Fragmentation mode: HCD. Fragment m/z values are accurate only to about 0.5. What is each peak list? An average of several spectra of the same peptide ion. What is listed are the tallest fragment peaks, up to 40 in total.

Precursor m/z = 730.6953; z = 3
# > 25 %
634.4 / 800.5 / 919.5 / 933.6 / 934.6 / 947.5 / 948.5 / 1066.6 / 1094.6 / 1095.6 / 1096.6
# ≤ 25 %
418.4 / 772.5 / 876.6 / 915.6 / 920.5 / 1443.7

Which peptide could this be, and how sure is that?
NIREESAFFYGEISEGTLK, probability 99%

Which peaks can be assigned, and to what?
947.5 is b8, 933.6 is y9, 1094.6 is b9, 634.4 is y6, 800.5 is b7, 1096.6 is y10, 948.5 is b8 iso1, 934.6 is y9 iso1, 1095.6 is b9 iso1, 919.5 is a8, 418.4 is y4, 876.6 is y8, 772.5 is a7, 915.6 is b16^2+ or y9-H2O, 1443.7 is b12

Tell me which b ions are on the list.
b7, b8, b9 and b12.